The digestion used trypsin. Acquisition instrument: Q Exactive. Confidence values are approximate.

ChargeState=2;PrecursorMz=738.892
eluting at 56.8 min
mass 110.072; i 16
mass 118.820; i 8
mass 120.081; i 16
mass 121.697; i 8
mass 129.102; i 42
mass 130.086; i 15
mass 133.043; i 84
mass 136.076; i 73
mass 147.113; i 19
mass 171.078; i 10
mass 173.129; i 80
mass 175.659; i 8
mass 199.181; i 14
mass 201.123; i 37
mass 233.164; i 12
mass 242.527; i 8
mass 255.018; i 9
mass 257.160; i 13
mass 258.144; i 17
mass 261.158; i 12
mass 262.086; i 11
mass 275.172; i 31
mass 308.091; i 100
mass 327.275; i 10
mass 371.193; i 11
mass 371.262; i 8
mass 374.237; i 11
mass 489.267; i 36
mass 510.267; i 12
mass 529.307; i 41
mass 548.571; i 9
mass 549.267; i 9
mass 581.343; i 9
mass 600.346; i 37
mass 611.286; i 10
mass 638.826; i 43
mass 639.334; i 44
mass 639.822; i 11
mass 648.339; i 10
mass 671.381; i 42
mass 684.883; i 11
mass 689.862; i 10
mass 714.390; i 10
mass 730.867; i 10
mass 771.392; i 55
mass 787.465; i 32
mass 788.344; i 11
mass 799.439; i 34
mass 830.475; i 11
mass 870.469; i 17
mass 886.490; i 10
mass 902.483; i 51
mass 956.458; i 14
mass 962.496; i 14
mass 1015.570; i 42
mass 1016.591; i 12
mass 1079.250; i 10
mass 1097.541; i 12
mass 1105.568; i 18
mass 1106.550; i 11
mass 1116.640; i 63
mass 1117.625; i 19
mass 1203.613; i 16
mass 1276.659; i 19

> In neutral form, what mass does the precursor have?
1475.769 Da = 2 × (m/z − 1.00728).

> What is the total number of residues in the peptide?
Peptide length = 13 residues.

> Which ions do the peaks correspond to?
129.102: y1-H2O, 130.086: y1-NH3, 133.043: imm. C(cam), 147.113: y1, 173.129: a2, 201.123: b2, 257.160: y2-H2O, 258.144: y2-NH3, 275.172: y2, 374.237: y3, 638.826: y11^2+, 639.334: y11^2+ isotope, 787.465: y7, 902.483: y8, 1015.570: y9, 1116.640: y10, 1276.659: y11

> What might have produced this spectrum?
SLC(+57.02)TLDGDKLVQK
Confidence: very high, 99%

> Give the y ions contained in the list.
y1, y2, y3, y7, y8, y9, y10 and y11.

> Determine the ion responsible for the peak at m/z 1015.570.
The signal at m/z 1015.570 is annotated y9: the last 9 residues (LDGDKLVQK), charge 1+.